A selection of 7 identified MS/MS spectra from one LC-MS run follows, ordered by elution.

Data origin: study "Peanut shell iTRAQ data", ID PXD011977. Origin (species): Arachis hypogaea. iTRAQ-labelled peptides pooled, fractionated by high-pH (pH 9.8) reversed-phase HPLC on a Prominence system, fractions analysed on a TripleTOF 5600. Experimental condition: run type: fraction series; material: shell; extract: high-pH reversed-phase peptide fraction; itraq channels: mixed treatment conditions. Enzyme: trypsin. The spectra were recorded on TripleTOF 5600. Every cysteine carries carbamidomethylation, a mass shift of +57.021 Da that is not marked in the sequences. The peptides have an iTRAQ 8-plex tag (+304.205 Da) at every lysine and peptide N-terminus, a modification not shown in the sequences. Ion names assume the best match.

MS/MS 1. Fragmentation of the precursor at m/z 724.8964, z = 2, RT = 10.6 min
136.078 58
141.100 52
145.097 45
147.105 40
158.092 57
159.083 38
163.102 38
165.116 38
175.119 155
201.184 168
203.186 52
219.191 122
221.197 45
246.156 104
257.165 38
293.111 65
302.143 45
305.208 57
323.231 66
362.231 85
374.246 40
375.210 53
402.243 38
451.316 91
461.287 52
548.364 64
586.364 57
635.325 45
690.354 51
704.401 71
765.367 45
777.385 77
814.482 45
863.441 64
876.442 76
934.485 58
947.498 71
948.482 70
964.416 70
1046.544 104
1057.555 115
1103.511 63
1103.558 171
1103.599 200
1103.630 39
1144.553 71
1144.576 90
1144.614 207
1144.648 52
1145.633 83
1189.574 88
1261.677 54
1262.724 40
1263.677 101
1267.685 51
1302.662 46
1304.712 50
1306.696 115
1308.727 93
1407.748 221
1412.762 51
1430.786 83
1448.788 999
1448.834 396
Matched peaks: 175.119 -> y1; 402.243 -> y3; 586.364 -> y5; 814.482 -> y7; 1057.555 -> y9; 635.325 -> b3; 863.441 -> b5; 934.485 -> b6; 158.092 -> y1-17; 257.165 -> y2-17; 1448.788 -> parent
Peptide matches:
* SNEEVAIQVR, probability 90%

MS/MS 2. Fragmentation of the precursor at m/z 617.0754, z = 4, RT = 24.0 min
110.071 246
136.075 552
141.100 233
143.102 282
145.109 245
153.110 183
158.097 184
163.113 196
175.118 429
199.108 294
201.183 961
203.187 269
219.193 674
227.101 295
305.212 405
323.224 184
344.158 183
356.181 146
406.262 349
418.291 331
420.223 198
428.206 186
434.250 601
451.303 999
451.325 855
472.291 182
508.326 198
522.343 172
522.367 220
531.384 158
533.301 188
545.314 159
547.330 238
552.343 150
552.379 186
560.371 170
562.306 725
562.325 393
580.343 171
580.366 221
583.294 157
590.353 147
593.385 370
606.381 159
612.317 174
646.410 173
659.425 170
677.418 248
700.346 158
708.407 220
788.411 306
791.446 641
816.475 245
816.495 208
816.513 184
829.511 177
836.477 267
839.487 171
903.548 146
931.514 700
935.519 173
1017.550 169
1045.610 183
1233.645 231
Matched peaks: 451.325 -> y1; 580.366 -> y2; 708.407 -> y3; 836.477 -> y4; 434.250 -> b1; 562.306 -> b2; 788.411 -> b4; 580.343 -> y7-17^2; 406.262 -> a1; 305.212 -> intact tag
Peptide matches:
* EQPEISATEQIVQQEK, probability 90%

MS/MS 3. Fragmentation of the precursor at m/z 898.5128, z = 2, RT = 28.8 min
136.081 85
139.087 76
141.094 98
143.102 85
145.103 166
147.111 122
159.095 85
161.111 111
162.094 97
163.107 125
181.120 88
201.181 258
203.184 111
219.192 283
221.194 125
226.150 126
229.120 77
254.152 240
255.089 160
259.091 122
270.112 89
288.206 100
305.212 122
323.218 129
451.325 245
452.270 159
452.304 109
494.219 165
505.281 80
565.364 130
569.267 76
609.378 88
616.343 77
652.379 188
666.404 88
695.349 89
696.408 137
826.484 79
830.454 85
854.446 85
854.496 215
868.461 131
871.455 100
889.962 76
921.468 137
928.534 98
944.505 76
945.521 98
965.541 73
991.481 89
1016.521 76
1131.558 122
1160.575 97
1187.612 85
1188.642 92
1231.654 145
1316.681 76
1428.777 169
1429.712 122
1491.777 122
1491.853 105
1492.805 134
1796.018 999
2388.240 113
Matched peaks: 451.325 -> y1; 652.379 -> y3; 868.461 -> y5; 452.270 -> b1; 565.364 -> b2; 666.404 -> b3; 928.534 -> b5; 1231.654 -> b8; 305.212 -> intact tag
Peptide matches:
* FITYVTDSNK, probability 90%
Protein's organism: Arachis hypogaea

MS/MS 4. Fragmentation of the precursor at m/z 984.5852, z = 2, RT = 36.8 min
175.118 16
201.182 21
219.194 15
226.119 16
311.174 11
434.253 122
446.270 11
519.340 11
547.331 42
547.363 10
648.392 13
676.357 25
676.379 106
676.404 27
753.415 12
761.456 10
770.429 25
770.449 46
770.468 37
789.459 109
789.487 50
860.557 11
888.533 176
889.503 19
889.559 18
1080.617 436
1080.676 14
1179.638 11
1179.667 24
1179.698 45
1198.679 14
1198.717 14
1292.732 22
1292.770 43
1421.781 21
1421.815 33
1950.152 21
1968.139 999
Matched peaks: 175.118 -> y1; 446.270 -> y4; 770.449 -> y7; 1080.617 -> y10; 1179.698 -> y11; 1292.770 -> y12; 1421.815 -> y13; 434.253 -> b1; 547.331 -> b2; 676.379 -> b3; 789.459 -> b4; 888.533 -> b5; 1198.717 -> b8; 753.415 -> y7-17; 519.340 -> a2; 648.392 -> a3; 1968.139 -> parent; 226.119 -> internal PQ
Peptide matches:
* ELELVPNVPQVSLAR, probability 99%
Protein's organism: Arachis hypogaea

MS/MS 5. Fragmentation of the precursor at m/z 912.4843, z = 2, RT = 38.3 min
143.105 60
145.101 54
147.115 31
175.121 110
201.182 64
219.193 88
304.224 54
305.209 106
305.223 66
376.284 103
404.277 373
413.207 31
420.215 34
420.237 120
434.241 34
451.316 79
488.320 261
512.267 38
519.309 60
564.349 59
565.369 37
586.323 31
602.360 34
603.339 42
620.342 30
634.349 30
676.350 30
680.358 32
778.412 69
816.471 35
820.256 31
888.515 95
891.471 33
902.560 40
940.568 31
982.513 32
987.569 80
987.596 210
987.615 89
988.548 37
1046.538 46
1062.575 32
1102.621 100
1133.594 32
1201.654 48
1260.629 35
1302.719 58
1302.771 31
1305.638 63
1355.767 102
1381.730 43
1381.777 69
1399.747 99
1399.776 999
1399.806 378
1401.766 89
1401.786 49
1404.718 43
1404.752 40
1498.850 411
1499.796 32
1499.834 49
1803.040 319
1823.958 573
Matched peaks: 175.121 -> y1; 564.349 -> y4; 1046.538 -> y8; 1305.638 -> y11; 1404.718 -> y12; 420.237 -> b1; 519.309 -> b2; 778.412 -> b5; 982.513 -> b7; 1260.629 -> b9; 413.207 -> y6-17^2; 1823.958 -> parent
Peptide matches:
* DVTASFGYDYILR, probability 90%

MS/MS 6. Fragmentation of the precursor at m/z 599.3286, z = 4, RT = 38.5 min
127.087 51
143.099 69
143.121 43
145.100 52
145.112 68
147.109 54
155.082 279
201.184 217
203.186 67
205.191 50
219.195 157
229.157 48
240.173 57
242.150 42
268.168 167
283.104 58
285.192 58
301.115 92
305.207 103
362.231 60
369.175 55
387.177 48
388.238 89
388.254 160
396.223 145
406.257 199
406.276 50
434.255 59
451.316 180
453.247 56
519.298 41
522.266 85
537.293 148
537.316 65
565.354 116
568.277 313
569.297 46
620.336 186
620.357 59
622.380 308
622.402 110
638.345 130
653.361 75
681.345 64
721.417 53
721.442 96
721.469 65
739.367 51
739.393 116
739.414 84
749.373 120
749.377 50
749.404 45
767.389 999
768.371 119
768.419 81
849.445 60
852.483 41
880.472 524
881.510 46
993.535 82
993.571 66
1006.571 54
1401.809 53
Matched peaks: 451.316 -> y1; 565.354 -> y2; 622.380 -> y3; 721.442 -> y4; 1006.571 -> y7; 1401.809 -> y11; 406.257 -> b1; 537.293 -> b2; 638.345 -> b3; 767.389 -> b4; 880.472 -> b5; 993.571 -> b6; 519.298 -> b2-18; 620.336 -> b3-18; 749.377 -> b4-18; 739.393 -> a4; 127.087 -> internal PG-28; 155.082 -> internal PG; 242.150 -> internal LQ; 301.115 -> internal QGD; 396.223 -> internal PGLQ
Peptide matches:
* TMTEIIPGLQGDIVGNK, probability 99%

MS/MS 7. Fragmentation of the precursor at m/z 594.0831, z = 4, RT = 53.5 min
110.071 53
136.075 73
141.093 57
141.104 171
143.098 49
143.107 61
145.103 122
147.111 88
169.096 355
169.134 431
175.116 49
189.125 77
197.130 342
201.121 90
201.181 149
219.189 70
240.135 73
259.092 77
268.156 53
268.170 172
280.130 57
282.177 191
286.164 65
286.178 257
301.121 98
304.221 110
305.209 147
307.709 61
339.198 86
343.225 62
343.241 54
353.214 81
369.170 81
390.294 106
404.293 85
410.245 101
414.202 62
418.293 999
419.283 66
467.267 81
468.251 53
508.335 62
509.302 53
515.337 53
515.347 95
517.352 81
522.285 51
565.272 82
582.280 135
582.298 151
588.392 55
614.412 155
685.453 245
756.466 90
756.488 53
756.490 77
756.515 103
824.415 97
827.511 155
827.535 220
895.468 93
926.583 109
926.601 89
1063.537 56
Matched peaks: 189.125 -> y2; 286.178 -> y3; 418.293 -> b1; 515.347 -> b2; 614.412 -> b3; 685.453 -> b4; 756.490 -> b5; 827.535 -> b6; 926.601 -> b7; 240.135 -> internal APA
Peptide matches:
* IPVAAAVPALANDIEAPAVPVA, probability 90%
Protein's organism: Arachis hypogaea